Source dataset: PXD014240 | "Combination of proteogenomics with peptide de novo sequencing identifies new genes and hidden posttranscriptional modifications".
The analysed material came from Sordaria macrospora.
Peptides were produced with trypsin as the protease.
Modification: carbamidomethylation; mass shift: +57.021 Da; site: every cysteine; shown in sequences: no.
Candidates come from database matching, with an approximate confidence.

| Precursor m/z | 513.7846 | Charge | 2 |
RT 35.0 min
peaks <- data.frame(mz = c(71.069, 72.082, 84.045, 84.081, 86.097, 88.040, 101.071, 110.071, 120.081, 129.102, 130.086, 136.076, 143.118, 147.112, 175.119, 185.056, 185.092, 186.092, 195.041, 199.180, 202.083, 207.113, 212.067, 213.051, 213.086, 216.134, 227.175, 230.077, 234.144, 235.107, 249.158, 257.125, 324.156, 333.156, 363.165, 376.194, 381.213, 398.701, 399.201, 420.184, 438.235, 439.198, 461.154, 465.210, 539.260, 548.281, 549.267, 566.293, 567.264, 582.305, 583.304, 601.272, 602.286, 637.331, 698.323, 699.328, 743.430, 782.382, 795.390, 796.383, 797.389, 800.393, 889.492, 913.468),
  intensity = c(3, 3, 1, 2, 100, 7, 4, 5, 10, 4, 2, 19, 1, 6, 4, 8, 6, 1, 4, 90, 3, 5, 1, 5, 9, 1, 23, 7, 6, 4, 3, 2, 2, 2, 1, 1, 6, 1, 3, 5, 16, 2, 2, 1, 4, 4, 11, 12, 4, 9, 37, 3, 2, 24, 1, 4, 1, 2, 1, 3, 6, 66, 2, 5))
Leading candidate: LIYAQGFSK (confidence 0.99)
Chemical formula: C49H75N11O13
Calculated mass: 1025.5546 Da
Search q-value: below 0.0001
Neutral mass: 1025.555 Da
Residues the ladder does not order: none
Peak assignments: 84.05: Imm-Q-NH3; 84.08: Imm-K-NH3; 86.10: Imm-L/I; 101.07: Imm-Q; 120.08: Imm-F; 129.10: y1-H2O; 130.09: y1-NH3; 136.08: Imm-Y; 147.11: y1; 199.18: a2; 207.11: int(YA-CO); 216.13: y2-H2O; 227.18: b2; 234.14: y2; 235.11: int(YA); 257.13: int(AQG); 333.16: int(QGF); 363.17: int(YAQ); 381.21: y3; 420.18: int(YAQG); 438.24: y4; 548.28: y5-H2O; 549.27: y5-NH3; 566.29: y5; 637.33: y6; 782.38: y7-H2O; 800.39: y7; 913.47: y8